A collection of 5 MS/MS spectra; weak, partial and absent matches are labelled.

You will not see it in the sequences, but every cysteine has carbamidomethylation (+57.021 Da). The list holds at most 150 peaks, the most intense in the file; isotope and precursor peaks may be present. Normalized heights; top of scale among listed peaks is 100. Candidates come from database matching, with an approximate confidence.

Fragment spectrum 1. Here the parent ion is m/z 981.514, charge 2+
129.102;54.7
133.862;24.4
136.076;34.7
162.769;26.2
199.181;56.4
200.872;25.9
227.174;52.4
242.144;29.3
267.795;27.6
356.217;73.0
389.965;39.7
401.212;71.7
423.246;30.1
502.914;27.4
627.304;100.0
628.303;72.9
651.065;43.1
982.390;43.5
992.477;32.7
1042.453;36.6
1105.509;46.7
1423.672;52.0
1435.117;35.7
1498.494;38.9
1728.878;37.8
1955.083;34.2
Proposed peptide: no reliable match

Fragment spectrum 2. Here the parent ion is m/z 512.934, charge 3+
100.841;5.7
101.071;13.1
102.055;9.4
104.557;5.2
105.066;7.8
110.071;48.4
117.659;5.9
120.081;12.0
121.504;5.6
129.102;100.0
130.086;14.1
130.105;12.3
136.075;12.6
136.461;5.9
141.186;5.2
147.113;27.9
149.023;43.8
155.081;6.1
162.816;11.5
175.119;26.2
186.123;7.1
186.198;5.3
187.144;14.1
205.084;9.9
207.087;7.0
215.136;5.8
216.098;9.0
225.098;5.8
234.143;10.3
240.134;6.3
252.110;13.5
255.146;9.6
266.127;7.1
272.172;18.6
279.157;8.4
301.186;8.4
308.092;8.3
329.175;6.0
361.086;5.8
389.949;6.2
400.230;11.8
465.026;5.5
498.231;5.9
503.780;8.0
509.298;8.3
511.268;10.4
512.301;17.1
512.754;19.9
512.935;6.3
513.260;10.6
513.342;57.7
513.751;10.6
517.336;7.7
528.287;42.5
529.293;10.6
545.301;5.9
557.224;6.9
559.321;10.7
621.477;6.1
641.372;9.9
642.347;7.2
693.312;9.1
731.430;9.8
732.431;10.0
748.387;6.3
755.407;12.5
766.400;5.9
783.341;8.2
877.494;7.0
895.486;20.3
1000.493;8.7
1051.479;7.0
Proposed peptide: LTSHQSQNLQQPR (confidence 0.98)
Intensity explained: 25%
Bond coverage: 7 of 12
Fragment ions: Imm-H = 110.071; y4 = 528.287; y1 = 175.119; y2 = 272.172; a2 = 187.144; Imm-Q = 101.071; y6 = 755.407; y3 = 400.230; y4 M+1 = 529.293; y5 = 641.372; y2-NH3 = 255.146; precursor(3+) = 512.935; b2 = 215.136

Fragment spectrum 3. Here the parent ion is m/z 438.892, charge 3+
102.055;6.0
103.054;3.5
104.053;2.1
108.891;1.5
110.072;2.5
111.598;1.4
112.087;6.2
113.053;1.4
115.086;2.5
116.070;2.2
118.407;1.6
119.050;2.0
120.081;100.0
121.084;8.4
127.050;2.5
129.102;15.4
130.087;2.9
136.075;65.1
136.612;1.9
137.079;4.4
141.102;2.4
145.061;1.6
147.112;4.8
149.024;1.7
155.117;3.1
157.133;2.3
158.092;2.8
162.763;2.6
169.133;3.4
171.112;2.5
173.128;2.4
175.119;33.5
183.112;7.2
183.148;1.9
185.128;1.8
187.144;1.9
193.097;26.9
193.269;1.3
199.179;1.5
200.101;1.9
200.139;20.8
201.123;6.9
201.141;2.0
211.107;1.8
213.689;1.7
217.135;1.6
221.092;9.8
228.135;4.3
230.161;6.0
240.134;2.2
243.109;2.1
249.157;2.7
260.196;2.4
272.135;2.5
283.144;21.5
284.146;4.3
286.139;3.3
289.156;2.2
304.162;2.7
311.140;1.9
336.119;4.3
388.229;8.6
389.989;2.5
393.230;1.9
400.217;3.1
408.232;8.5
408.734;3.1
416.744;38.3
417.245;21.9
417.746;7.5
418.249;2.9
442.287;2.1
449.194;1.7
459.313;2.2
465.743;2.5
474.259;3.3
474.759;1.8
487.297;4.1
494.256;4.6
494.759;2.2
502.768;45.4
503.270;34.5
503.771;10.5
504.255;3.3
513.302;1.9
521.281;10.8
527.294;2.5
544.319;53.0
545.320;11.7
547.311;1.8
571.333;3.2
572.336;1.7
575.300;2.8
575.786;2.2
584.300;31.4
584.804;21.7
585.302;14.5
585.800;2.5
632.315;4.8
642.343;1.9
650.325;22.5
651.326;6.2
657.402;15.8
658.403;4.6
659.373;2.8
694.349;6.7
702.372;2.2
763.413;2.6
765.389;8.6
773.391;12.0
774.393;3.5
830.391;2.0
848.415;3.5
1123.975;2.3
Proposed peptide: FYGDLMEKRR (confidence 0.95)
Intensity explained: 62%
Bond coverage: 6 of 9
Fragment ions: Imm-F = 120.081; Imm-Y = 136.075; y8(2+) = 502.768; y6(2+) = 416.744; y8(2+) M+1 = 503.270; y1 = 175.119; y9(2+) = 584.300; internal-YG-CO = 193.097; y6(2+) M+1 = 417.245; y9(2+) M+1 = 584.804; a2 = 283.144; y9(2+) M+2 = 585.302; y8(2+) M+2 = 503.771; internal-YG = 221.092; y6-NH3(2+) = 408.232; Imm-F M+1 = 121.084; y6(2+) M+2 = 417.746; Imm-R-NH3 = 112.087; y3(2+) = 230.161; Imm-E = 102.055; y8-NH3(2+) = 494.256; Imm-Y M+1 = 137.079; internal-YGD = 336.119; a2 M+1 = 284.146; internal-GDL = 286.139; y7(2+) = 474.259; y4-NH3 = 571.333; y6-NH3(2+) M+1 = 408.734; y6(2+) M+3 = 418.249; y9-H2O(2+) = 575.300; y1-NH3 = 158.092; y7-NH3(2+) = 465.743; y9(2+) M+3 = 585.800; y9-NH3(2+) = 575.786; y8-NH3(2+) M+1 = 494.759; y3 = 459.313; y5-NH3 = 702.372; Imm-M = 104.053; y3-NH3 = 442.287; b2 = 311.140; y7(2+) M+1 = 474.759; y4-NH3 M+1 = 572.336

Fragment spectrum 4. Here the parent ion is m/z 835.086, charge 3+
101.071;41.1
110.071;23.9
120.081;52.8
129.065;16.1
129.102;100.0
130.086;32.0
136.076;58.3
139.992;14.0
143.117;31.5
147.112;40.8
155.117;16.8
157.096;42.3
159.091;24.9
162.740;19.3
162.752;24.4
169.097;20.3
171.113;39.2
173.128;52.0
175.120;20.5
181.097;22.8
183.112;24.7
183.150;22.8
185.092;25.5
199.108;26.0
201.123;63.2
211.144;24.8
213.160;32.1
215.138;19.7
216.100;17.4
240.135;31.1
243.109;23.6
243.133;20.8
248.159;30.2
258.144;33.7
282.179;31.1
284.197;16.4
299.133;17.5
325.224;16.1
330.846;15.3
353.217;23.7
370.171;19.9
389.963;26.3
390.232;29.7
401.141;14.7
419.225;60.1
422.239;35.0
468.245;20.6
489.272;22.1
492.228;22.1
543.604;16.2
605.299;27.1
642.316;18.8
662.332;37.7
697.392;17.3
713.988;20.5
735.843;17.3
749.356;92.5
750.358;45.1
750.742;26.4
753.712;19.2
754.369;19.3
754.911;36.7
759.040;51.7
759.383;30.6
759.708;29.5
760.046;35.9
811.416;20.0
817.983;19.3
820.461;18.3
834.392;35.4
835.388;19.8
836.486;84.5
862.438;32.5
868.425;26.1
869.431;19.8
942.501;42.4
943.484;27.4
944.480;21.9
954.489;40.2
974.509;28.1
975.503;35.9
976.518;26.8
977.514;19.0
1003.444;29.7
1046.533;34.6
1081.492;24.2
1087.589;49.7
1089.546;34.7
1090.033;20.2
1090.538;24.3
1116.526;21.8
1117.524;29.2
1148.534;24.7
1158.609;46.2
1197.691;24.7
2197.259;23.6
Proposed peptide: no confident match

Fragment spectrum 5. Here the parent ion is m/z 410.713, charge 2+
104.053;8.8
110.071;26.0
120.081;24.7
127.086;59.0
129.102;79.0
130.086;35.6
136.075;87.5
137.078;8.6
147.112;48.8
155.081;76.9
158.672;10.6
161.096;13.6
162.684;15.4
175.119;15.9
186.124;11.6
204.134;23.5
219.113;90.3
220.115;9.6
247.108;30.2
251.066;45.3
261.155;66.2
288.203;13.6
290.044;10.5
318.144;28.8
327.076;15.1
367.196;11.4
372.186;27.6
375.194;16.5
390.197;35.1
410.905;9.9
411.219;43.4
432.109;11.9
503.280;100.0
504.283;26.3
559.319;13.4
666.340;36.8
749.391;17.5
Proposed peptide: unknown

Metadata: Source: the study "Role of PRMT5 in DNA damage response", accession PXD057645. The biological material was derived from Homo sapiens. Experimental condition: treatment: untreated. Peptides were generated by digestion with trypsin. For these measurements the instrument was Orbitrap Exploris 240 and fragmentation was done by HCD.